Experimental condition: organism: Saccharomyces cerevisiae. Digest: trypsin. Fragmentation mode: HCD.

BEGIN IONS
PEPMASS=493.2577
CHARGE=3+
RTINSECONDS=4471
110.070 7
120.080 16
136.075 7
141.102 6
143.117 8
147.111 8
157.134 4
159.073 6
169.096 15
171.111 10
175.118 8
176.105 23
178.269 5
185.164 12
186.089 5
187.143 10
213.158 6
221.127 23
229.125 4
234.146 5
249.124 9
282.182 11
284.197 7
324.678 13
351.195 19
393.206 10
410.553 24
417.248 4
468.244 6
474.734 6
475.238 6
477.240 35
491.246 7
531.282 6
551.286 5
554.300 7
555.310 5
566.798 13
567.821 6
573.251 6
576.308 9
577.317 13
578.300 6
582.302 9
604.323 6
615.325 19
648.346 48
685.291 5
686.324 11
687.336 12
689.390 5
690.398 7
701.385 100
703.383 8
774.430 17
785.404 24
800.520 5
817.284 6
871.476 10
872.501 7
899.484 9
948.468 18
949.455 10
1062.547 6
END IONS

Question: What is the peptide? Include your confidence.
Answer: FTPAIYHPNVYR (confidence 99%)

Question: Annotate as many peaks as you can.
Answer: imm(H) (110.070), imm(F) (120.080), imm(Y) (136.075), y1 (175.118), a2 (221.127), b2 (249.124), int PAI (282.182), y5^2 (324.678), y6^2 (393.206), y10^3 (410.553), y7^2 (474.734), y7^2+i (475.238), y8^2 (531.282), y9^2 (566.798), int PAIYH (582.302), y10^2 (615.325), y5 (648.346), y6 (785.404), y7 (948.468)